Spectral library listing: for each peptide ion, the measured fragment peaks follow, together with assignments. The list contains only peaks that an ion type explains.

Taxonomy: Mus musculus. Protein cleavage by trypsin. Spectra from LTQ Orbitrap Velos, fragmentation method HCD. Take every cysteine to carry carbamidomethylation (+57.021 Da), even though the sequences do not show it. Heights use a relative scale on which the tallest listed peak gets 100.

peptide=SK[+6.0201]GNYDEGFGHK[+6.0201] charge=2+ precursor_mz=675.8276
110.072 21 imm. H
120.081 2 imm. F
135.123 100 y1-H2O
136.076 5 imm. Y
136.106 5 y1-NH3
153.133 7 y1
167.093 4 int GH-CO
195.088 5 int GH
204.144 6 b2-H2O
222.154 19 b2
261.165 5 b3-H2O
272.181 5 y2-H2O
290.191 8 y2
347.215 8 y3
376.192 4 b4-NH3
551.302 10 y5
667.316 5 parent-NH3 2+
671.306 4 b6
680.348 10 y6
795.377 7 y7
958.433 7 y8
1072.478 2 y9
1111.495 7 y10-H2O
1112.477 5 y10-NH3
1129.499 28 y10
Probability correct: 99%